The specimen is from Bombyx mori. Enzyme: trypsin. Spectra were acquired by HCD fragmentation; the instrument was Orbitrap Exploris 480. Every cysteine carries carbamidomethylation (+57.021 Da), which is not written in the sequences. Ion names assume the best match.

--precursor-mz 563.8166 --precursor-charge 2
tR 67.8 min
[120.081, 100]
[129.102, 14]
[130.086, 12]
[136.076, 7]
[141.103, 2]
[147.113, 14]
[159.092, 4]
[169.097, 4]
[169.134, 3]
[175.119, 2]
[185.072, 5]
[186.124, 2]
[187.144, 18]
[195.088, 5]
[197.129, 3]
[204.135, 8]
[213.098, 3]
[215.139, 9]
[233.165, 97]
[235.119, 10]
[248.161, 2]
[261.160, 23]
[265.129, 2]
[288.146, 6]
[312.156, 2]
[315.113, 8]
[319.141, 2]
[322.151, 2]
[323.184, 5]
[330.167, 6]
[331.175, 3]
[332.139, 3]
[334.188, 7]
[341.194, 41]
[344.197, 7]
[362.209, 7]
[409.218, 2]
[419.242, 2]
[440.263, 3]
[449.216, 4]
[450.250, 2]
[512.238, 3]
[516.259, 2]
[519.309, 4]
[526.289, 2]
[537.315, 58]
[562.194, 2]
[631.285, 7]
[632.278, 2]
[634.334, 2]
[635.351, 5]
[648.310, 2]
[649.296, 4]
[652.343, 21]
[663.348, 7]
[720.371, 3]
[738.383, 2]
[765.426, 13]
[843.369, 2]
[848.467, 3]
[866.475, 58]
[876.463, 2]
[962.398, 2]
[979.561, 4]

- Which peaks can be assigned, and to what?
  120.081  Imm-F
233.165  a2
537.315  y5
866.475  y8
341.194  y3
261.160  b2
652.343  y6
187.144  int. IT-CO
147.113  y1
129.102  y1-H2O
765.426  y7
130.086  y1-NH3
215.139  int. IT
204.135  y2
334.188  int. PVH
344.197  b3-H2O
362.209  b3
330.167  int. TLD
195.088  int. HG
323.184  y3-H2O
449.216  int. DPVH
979.561  y9
169.134  int. PV-CO
848.467  y8-H2O
197.129  int. PV
440.263  y4
634.334  y6-H2O
312.156  int. DPV
186.124  y2-H2O

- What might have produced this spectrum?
  FITLDPVHGK
Estimated confidence: 0.99
Other possibilities: -

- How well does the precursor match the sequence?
  Expected m/z 563.8164; deviation +0.4 ppm.

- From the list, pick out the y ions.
  y1, y2, y3, y4, y5, y6, y7, y8 and y9.

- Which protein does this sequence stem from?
  EGF-like domain-containing protein (692651, A0A8R2R6E2), residues 425 to 434.